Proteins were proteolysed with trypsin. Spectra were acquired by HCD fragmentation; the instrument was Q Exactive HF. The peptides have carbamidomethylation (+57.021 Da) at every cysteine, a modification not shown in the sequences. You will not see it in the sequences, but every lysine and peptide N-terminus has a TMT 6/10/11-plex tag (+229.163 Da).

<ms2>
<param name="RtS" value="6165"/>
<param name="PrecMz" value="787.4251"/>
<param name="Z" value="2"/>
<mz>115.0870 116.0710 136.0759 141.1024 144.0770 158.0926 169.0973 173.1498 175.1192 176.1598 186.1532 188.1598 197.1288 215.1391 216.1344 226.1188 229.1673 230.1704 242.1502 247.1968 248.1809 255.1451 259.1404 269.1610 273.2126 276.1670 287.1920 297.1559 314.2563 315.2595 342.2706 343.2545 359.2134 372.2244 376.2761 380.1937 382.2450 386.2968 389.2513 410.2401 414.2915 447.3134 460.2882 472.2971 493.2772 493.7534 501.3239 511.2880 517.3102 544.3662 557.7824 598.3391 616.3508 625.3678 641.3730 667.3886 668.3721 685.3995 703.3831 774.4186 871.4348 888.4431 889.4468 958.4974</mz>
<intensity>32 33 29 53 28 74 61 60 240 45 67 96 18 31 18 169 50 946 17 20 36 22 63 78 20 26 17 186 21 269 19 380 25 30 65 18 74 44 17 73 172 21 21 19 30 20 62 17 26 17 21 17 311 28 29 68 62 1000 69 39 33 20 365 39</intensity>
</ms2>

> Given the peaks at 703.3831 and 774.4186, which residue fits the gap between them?
Measured gap 71.0355 versus residue mass 71.0371: a match to alanine (A).

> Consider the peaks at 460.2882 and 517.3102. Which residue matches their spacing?
A residue mass of 57.0215, that of glycine (G), matches the observed gap of 57.0220.

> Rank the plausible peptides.
LASDSADPAGALTR
Match confidence: secure, 99%

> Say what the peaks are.
141.1024 is internal-PA-CO, 158.0926 is y1-NH3, 169.0973 is internal-PA, 175.1192 is y1, 197.1288 is internal-LT-H2O, 215.1391 is internal-LT, 226.1188 is internal-PAG, 230.1704 is tag ion, 242.1502 is internal-GAL, 259.1404 is y2-NH3, 276.1670 is y2, 297.1559 is internal-PAGA, 315.2595 is a1, 343.2545 is b1, 372.2244 is y3-NH3, 386.2968 is a2, 389.2513 is y3, 410.2401 is internal-PAGAL, 414.2915 is b2, 460.2882 is y4, 501.3239 is b3, 511.2880 is internal-PAGALT, 517.3102 is y5, 598.3391 is b4-H2O, 616.3508 is b4, 667.3886 is y7-H2O, 668.3721 is y7-NH3, 685.3995 is y7, 703.3831 is b5, 774.4186 is b6, 871.4348 is b7-H2O, 889.4468 is b7, 958.4974 is y10

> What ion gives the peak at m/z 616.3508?
At m/z 616.3508 the ion is b4, which denotes the first 4 residues (LASD), charge 1+.

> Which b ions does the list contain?
b1, b2, b3, b4, b5, b6 and b7.

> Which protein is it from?
SURP motif domain-containing protein (EMIHUDRAFT_201577, R1F944), residues 103 to 116 (shared; other genes: 1).